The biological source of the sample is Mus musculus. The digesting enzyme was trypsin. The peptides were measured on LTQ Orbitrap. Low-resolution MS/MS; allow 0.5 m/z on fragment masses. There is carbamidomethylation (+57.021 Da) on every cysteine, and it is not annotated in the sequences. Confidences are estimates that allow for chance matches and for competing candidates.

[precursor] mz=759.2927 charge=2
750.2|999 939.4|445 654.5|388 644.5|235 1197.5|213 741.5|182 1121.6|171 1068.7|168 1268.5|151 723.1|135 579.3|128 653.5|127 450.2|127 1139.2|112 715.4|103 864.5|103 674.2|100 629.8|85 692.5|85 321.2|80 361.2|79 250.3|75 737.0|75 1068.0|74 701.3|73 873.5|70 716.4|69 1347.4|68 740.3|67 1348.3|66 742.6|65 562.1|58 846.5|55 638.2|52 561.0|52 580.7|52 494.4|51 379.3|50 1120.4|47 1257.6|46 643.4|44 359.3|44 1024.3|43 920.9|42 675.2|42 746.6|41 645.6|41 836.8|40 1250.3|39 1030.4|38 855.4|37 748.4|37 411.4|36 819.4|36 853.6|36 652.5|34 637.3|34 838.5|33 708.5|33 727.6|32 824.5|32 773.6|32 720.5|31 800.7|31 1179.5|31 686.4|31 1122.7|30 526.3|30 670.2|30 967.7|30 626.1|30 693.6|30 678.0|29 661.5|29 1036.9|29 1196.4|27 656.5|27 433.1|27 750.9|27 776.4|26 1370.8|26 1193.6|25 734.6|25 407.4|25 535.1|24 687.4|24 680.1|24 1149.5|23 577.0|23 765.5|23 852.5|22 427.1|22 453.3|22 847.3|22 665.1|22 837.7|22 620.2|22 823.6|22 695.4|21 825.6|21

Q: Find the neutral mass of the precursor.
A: A neutral mass of 1516.571 Da follows from (m/z − 1.00728) × 2.

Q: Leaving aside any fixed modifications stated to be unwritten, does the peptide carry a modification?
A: Yes. What should be reported: a heavy SILAC label on K11.

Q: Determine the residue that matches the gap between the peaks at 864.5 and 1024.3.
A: It works out to 159.8, which fits cysteine (C) with carbamidomethylation (residue mass 160.0).

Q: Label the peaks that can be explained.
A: 250.3 [y2], 379.3 [y3], 494.4 [y4], 654.5 [y5], 939.4 [y7], 1068.7 [y8], 1197.5 [y9], 321.2 [b2], 450.2 [b3], 579.3 [b4], 864.5 [b6], 1024.3 [b7], 1139.2 [b8], 1268.5 [b9], 637.3 [y5-NH3], 1179.5 [y9-H2O], 750.2 [p-H2O^2]

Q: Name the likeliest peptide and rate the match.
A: CCEEWVCDEPK[Label:13C(6)] - high